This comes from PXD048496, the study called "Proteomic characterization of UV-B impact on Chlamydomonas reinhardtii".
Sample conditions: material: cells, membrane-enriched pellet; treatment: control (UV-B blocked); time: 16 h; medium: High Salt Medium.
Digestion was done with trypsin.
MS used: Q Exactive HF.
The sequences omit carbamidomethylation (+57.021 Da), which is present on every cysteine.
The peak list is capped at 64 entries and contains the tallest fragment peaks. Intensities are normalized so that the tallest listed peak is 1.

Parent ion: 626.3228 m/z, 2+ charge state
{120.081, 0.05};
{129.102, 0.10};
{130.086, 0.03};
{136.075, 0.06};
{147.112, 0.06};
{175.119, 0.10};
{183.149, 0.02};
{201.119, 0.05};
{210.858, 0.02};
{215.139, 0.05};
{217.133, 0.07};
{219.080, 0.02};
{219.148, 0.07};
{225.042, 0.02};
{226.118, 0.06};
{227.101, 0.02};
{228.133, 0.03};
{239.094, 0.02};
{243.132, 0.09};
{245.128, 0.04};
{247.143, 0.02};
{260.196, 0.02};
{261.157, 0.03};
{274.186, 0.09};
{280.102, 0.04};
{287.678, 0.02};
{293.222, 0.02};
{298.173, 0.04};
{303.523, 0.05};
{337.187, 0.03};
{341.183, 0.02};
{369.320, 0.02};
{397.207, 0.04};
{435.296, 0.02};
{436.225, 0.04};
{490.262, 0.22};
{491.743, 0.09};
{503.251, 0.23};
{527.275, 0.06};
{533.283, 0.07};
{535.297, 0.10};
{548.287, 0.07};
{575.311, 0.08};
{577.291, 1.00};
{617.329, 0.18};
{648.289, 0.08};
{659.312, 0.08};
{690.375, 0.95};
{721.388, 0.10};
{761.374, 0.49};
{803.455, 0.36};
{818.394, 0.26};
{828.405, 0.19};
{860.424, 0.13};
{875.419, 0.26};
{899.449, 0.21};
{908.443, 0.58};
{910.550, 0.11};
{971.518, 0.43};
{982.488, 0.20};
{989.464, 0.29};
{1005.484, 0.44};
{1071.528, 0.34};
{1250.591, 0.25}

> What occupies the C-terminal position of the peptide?
Residue: lysine (K).

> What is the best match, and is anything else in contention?
FVPFADVQSNK
Reliability: firm

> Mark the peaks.
| m/z | ion |
|---|---|
| 147.112 | y1 |
| 261.157 | y2 |
| 575.311 | y5 |
| 761.374 | y7 |
| 908.443 | y8 |
| 503.251 | y9++ |
| 247.143 | b2 |
| 129.102 | y1-H2O |
| 130.086 | y1-NH3 |
| 659.312 | b6-H2O |
| 219.148 | a2 |
| 120.081 | imm(F) |